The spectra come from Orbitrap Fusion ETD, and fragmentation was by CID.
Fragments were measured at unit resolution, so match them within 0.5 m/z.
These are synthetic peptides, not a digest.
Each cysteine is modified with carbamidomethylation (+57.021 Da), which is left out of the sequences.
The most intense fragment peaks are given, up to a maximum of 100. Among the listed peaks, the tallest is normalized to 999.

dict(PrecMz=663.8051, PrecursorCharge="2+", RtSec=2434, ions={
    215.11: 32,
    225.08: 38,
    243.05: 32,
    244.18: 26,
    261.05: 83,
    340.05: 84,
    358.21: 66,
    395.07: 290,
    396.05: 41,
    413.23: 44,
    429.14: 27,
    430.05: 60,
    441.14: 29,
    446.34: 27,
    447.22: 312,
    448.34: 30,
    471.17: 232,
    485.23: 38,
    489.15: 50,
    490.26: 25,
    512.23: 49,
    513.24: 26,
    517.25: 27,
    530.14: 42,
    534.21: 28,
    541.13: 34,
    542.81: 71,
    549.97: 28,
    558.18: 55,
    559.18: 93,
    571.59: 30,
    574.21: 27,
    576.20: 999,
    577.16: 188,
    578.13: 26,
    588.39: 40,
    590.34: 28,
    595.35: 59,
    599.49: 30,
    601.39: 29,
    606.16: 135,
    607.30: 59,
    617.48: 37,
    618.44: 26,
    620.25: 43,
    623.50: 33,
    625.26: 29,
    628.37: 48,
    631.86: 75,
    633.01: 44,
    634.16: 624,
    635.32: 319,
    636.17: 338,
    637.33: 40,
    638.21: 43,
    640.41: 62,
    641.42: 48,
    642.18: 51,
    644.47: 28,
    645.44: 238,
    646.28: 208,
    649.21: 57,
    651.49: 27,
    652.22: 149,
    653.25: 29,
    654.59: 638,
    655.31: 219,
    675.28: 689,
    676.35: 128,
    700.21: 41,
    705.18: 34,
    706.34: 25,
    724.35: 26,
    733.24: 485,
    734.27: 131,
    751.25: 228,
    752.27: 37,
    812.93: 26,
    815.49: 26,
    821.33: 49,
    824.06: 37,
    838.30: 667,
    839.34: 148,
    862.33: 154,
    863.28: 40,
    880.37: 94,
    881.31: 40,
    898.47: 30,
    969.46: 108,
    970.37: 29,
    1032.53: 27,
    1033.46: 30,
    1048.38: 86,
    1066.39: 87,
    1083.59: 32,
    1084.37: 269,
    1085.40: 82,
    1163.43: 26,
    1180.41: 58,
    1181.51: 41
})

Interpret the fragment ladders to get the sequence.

The uncharged mass of the precursor at m/z 663.8051 (2+) is 1325.596 Da.

From the C-terminus, the y series, with water plus one proton (19.018) as its origin:
y2 261.05: +242.03 = tentatively E + L/I, or K/Q + N, order unknown
y3 447.22: +186.17 = W
y4 576.20: +128.98 = E
y5 675.28: +99.08 = V
y6 838.30: +163.02 = Y
y7 969.46: +131.16 = M
y8 1084.37: +114.91 = D
Step from the final y ion to the whole peptide (MH+): 242.23 = tentatively E + L/I, or K/Q + N, order unknown

b series, reading in from the N-terminus, initial value a proton (1.007):
b(n) 358.21: +357.20 = an unread stretch
b(n) 489.15: +130.94 = M
b(n) 652.22: +163.07 = Y
b(n) 751.25: +99.03 = V
b(n) 880.37: +129.12 = E
b(n) 1066.39: +186.02 = W
b(n) 1180.41: +114.02 = N
From the final b ion to the full peptide (MH+, water subtracted): 128.18 = K/Q

Reading, N- to C-terminus: {242.23}DMYVEWN(K/Q) (unresolved stretches are given as masses).

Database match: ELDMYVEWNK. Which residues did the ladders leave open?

- EL: calculated 242.127, observed 242.23
Total: 1325.596 Da calculated, 1325.596 Da from the precursor.

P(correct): 99%
Explained peaks: y4 576.20 | y5 675.28 | y6 838.30 | parent-H2O++ 654.59 | b5-H2O 634.16 | b6-H2O 733.24 | b5-H2O isotope 635.32 | y3 447.22 | y8 1084.37 | b4-H2O 471.17 | b6 751.25 | y4 isotope 577.16 | b7-H2O 862.33 | b5 652.22 | y6 isotope 839.34 | b6-H2O isotope 734.27 | y5 isotope 676.35 | y7 969.46 | b7 880.37 | y4-NH3 559.18 | b8 1066.39 | b8-H2O 1048.38 | b3-H2O 340.05 | y2 261.05 | y8 isotope 1085.40 | b3 358.21 | b9 1180.41 | y4-H2O 558.18 | b4 489.15 | y6-NH3 821.33 | b9 isotope 1181.51 | b7 isotope 881.31 | b7-H2O isotope 863.28 | b2-H2O 225.08 | b6 isotope 752.27 | a2 215.11 | y3 isotope 448.34 | b5 isotope 653.25 | y7 isotope 970.37 | y3-H2O 429.14 | b9-NH3 1163.43